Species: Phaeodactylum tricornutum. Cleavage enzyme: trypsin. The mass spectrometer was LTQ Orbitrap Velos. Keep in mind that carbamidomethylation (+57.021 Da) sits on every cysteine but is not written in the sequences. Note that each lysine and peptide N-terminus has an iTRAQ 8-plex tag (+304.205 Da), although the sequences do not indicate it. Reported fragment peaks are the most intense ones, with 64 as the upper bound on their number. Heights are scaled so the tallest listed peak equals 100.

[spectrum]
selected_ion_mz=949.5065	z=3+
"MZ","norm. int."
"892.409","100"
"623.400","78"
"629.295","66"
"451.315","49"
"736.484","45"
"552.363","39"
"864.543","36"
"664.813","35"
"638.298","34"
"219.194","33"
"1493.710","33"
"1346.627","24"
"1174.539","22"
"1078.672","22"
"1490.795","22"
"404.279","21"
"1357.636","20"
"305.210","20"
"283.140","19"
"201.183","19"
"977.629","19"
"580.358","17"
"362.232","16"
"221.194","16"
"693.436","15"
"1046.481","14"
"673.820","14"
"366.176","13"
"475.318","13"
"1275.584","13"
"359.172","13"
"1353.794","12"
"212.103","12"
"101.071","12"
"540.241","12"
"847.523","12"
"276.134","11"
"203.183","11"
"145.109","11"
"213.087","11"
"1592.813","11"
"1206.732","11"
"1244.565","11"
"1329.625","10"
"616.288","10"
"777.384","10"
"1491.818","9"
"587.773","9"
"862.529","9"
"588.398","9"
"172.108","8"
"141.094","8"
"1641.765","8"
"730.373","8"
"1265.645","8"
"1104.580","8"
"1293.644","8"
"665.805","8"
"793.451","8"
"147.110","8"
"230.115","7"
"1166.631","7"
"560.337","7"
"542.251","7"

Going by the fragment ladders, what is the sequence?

Precursor (3+) at m/z 949.5065: neutral mass 2845.498 Da.

y ladder, read from the C-terminal end, beginning with water plus a proton (19.018):
y1 451.315: +432.297 = K(+304.21)
y2 552.363: +101.048 = T
y3 623.400: +71.037 = A
y4 736.484: +113.084 = L/I
y5 864.543: +128.059 = Q
y6 977.629: +113.086 = L/I
y7 1078.672: +101.043 = T
y8 1206.732: +128.060 = Q
y9 1353.794: +147.062 = F
Whole peptide (MH+) minus the last y ion: 1492.71 = a gap, not read here

The b series is read from the N-terminus and starts from a proton (1.007):
b1 362.232: +361.225 = G with the terminal +304.21
b3 560.337: +198.105 = a gap that may be P + T (this step gives no order)
b5 777.384: +217.047 = a gap that may be C(+57.02) + G (this step gives no order)
b6 892.409: +115.025 = D
b8 1046.481: +154.072 = a gap that may be G + P (this step gives no order)
b9 1174.539: +128.058 = Q
b10 1275.584: +101.045 = T
b11 1346.627: +71.043 = A

Given the precursor mass, the b ion at 1346.627 and the y ion at 1353.794 break bonds that are 147.09 apart: F

The steps fix G<198.105><217.047>D<154.072>QTAFFQTLQLATK, where a mass stands for residues that they leave open. Mass does not tell L from I, so L stands for either.

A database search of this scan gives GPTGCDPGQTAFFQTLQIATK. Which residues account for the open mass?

PT accounts for the 198.105 gap (calc. 198.100).
GC[+57.0215] accounts for the 217.047 gap (calc. 217.052).
PG accounts for the 154.072 gap (calc. 154.074).
The whole peptide comes to 2845.489 Da, against 2845.498 measured.

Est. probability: 99%
Labelled peaks: 101.071 = Imm-Q, 213.087 = int(DP), 276.134 = int(FQ), 283.140 = int(PGQ), 305.210 = whole tag, 362.232 = b1+, 451.315 = y1+, 552.363 = y2+, 560.337 = b3+, 623.400 = y3+, 736.484 = y4+, 777.384 = b5+, 847.523 = y5-NH3+, 864.543 = y5+, 892.409 = b6+, 977.629 = y6+, 1046.481 = b8+, 1078.672 = y7+, 1174.539 = b9+, 1206.732 = y8+, 1275.584 = b10+, 1346.627 = b11+, 1353.794 = y9+